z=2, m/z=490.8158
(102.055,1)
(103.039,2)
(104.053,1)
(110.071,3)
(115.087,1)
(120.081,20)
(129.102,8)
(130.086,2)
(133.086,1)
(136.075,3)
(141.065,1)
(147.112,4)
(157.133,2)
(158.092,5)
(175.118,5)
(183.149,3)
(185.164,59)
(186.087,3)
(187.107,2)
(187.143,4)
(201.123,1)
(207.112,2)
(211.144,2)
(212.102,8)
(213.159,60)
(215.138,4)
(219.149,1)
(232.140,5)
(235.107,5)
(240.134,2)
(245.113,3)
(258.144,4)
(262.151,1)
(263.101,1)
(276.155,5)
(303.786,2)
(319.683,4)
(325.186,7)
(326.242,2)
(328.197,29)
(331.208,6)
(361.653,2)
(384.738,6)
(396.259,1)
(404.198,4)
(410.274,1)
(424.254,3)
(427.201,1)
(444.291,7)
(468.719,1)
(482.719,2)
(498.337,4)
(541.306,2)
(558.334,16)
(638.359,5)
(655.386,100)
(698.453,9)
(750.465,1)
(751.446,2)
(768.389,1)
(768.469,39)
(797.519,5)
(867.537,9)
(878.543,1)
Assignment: IVLPNIVGR
Certainty: almost certain
PTMs: none
Elemental formula: C45H81N13O11
Calculated monoisotopic mass: 979.6179 Da
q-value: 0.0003
From protein: Actin-like (LOC116303049, A0A6P8IPH7)
Position in protein: 25-33
Neutral mass: 979.617 Da
Stretches of unproven order: none
Annotated peaks:
y1 +R 175.12
y2 +G 232.14
y3 +V 331.21
y4 +I 444.29
y5 +N 558.33
y6 +P 655.39
y6^2+ 328.20
y7 +L 768.47
y7^2+ 384.74
y8 +V 867.54
b2 +IV 213.16
b3 +L 326.24
y1-NH3 158.09
y5-NH3 541.31
y6-NH3 638.36
y6-NH3^2+ 319.68
y7-NH3 751.45
a2 185.16
internal LP-CO 183.15
internal LP 211.14
internal PN 212.10
internal LPN 325.19
internal VLPN 424.25

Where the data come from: Sample: Actinia fragacea. Recorded for this sample: extract: SDT buffer protein extract, trypsin digest. Proteins were cut into peptides with trypsin. Note that the data were acquired on Q Exactive HF with HCD fragmentation.